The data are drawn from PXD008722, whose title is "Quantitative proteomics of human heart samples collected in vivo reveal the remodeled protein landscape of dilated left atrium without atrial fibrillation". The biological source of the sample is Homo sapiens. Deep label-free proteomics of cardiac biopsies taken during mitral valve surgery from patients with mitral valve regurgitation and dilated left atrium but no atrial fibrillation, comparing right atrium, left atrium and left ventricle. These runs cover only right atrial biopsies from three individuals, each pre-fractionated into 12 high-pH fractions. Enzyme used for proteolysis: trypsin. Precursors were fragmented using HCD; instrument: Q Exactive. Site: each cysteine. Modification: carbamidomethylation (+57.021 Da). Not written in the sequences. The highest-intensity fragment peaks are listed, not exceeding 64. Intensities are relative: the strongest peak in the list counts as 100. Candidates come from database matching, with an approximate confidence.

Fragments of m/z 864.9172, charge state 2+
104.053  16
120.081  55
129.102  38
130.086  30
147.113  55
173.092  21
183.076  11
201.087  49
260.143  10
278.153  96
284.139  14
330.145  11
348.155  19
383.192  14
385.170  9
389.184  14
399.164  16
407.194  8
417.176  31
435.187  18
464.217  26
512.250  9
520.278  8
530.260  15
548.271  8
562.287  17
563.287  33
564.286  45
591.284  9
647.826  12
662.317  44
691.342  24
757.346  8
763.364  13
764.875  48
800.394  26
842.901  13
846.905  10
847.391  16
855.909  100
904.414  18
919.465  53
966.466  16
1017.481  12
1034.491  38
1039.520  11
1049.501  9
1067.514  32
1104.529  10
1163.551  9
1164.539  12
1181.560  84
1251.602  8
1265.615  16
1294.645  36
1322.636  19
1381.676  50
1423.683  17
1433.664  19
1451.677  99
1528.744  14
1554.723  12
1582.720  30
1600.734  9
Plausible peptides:
1. EAFSLFDRTPTGEMK 0.99
Mods: none
Calculated monoisotopic mass: 1727.8189 Da
Share of listed intensity explained: 85%
Cleavages seen: 13 of 14
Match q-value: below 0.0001
From protein: Myosin light chain 4 (MYL4, P12829)
Fragment ions: 104.053 immonium M, 120.081 immonium F, 129.102 y1-H2O, 130.086 y1-NH3, 147.113 y1, 173.092 a2, 183.076 b2-H2O, 201.087 b2, 260.143 y2-H2O, 278.153 y2, 330.145 b3-H2O, 348.155 b3, 385.170 int PTGE, 389.184 y3-H2O, 407.194 y3, 417.176 b4-H2O, 435.187 b4, 464.217 y4, 520.278 a5, 530.260 b5-H2O, 548.271 b5, 591.284 y10++, 647.826 y11++, 662.317 y6, 691.342 y12++, 763.364 y7, 764.875 y13++, 800.394 y14++, 855.909 prec-H2O++, 919.465 y8, 966.466 b8, 1034.491 y9, 1039.520 a9, 1049.501 b9-H2O, 1067.514 b9, 1163.551 y10-H2O, 1164.539 y10-NH3, 1181.560 y10, 1265.615 b11, 1294.645 y11, 1322.636 b12, 1381.676 y12, 1423.683 a13, 1433.664 b13-H2O, 1451.677 b13, 1528.744 y13, 1554.723 a14, 1582.720 b14